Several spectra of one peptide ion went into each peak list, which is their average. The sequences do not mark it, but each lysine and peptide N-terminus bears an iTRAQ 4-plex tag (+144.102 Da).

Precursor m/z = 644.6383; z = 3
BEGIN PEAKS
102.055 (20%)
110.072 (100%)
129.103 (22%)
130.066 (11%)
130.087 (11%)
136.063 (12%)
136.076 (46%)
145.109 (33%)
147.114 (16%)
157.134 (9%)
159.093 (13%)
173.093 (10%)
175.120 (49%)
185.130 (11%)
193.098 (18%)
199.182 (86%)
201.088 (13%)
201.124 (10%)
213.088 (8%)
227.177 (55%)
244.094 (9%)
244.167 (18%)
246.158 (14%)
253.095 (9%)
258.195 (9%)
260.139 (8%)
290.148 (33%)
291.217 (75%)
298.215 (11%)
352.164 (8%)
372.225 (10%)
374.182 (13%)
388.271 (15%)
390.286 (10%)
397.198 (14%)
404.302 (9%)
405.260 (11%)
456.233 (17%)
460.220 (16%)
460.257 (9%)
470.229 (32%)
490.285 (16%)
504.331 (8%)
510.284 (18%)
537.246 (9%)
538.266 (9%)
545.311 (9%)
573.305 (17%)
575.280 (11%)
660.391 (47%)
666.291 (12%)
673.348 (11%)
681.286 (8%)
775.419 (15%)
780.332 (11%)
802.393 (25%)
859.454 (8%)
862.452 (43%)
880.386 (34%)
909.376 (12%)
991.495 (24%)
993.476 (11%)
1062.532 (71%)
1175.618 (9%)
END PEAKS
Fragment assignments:
* 175.120 = y1+ +R
* 290.148 = y2+ +D
* 681.286 = y5+ +FED
* 880.386 = y7+ +AQ
* 993.476 = y8+ +I
* 260.139 = b1+ +D
* 397.198 = b2+ +H
* 510.284 = b3+ +L
* 673.348 = b4+ +Y
* 802.393 = b5+ +E
* 470.229 = b6++ +H
* 460.257 = internal IAQF
* 102.055 = imm(E)
* 110.072 = imm(H)
* 136.076 = imm(Y)
* 145.109 = tag ion
Match: DHLYEHIAQFEDDR (confidence 99%)
Molecular formula: C82[13C]3H122N23[15N]O28

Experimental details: The sample was obtained from Plasmodium falciparum. Fragment ions were generated by HCD.